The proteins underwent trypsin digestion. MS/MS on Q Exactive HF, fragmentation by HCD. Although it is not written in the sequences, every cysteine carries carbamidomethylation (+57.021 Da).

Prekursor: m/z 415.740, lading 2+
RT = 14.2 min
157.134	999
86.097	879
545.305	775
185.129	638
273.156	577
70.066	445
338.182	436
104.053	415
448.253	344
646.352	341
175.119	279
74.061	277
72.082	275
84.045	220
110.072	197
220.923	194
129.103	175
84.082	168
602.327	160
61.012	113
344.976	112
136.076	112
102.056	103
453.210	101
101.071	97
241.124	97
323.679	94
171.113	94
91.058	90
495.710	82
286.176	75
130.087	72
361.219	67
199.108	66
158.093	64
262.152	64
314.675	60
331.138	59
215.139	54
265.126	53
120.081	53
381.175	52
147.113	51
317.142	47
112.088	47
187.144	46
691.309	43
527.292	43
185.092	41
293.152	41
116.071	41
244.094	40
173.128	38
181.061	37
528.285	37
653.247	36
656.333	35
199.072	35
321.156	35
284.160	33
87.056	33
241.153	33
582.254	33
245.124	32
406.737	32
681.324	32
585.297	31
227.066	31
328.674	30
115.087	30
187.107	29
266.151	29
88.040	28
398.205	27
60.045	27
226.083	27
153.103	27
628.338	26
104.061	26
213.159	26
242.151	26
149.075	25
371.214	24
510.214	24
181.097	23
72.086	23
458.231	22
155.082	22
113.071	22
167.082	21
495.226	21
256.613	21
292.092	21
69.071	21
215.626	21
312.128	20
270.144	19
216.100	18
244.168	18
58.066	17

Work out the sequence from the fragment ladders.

Precursor record: m/z 415.740 | charge 2+ | neutral mass 829.465 Da.

y ladder, starting at 19.018 for water plus a proton, read from the C-terminus:
y1 175.119: +156.101 = R
y2 262.152: +87.033 = S
y3 361.219: +99.067 = V
y4 448.253: +87.034 = S
y5 545.305: +97.052 = P
y6 646.352: +101.047 = T
Gap between the last y ion and the whole peptide (MH+): 184.12 = maybe A + L/I; order not shown

Beginning at a proton (1.007), read the b ions from the N-terminus:
b2 185.129: +184.122 = maybe A + L/I; order not shown
b3 286.176: +101.047 = T

So far the sequence reads [184.122 Da]TPSVSR, with masses in place of the unread parts.

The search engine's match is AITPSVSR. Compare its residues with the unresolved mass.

184.122 = AI (calculated 184.121)
The whole peptide comes to 829.466 Da, against 829.465 measured.

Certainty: 0.99
Interpreted peaks:
ion	m/z
Imm-S	60.045
Imm-P	70.066
Imm-V	72.082
Imm-T	74.061
Imm-L/I	86.097
Imm-R-NH3	112.088
a2	157.134
y1-NH3	158.093
int(PS-H2O)	167.082
int(TP-CO)	171.113
y1	175.119
int(TP-H2O)	181.097
int(PS)	185.092
b2	185.129
int(SV)	187.107
int(IT-CO)	187.144
int(TP)	199.108
int(IT)	215.139
y4-H2O^2	215.626
y2-NH3	245.124
y2	262.152
int(PSV-H2O)	266.151
y5^2	273.156
int(PSV)	284.160
b3	286.176
y6-H2O^2	314.675
y6^2	323.679
y3	361.219
y7-H2O^2	371.214
precursor-H2O^2	406.737
y4	448.253
y5-H2O	527.292
y5	545.305
y6-H2O	628.338
y6	646.352